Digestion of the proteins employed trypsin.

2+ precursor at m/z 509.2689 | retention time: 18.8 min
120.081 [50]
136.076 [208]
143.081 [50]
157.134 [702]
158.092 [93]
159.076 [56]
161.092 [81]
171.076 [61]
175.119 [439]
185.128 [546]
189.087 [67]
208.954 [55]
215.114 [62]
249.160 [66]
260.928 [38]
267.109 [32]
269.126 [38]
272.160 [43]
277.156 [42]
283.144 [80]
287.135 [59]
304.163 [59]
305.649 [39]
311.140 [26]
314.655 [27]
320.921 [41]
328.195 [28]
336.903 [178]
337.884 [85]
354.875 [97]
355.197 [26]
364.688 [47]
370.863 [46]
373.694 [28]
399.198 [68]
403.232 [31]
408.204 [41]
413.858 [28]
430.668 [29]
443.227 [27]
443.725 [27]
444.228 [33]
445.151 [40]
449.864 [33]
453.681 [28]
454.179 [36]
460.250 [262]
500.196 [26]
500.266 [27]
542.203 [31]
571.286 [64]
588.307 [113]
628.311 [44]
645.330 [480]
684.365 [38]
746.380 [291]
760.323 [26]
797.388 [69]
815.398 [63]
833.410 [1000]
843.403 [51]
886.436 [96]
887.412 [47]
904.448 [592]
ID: IASTGQGVER 0.99
Chemical formula: C41H72N14O16 | Error: -1.8 ppm | Intensity explained: 75% | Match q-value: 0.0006 | Protein match: TOG domain-containing protein (PTSG_11954, F2U418) | Position in protein: 2317-2326 | Precursor neutral mass: 1016.523 Da
Marked peaks: a2 157.134, y1-NH3 158.092, int AS 159.076, int ST-CO 161.092, int ST-H2O 171.076, y1 175.119, b2 185.128, int ST 189.087, b3 272.160, y2-NH3 287.135, y2 304.163, y6-NH3²⁺ 314.655, b4-H2O 355.197, y7-H2O²⁺ 364.688, y7²⁺ 373.694, y3 403.232, y8-H2O²⁺ 408.204, y4-NH3 443.227, y9-H2O²⁺ 443.725, y4 460.250, prec-H2O²⁺ 500.266, y5-NH3 571.286, y5 588.307, y6-NH3 628.311, y6 645.330, y7 746.380, y8-H2O 815.398, y8 833.410, y9-H2O 886.436, y9-NH3 887.412, y9 904.448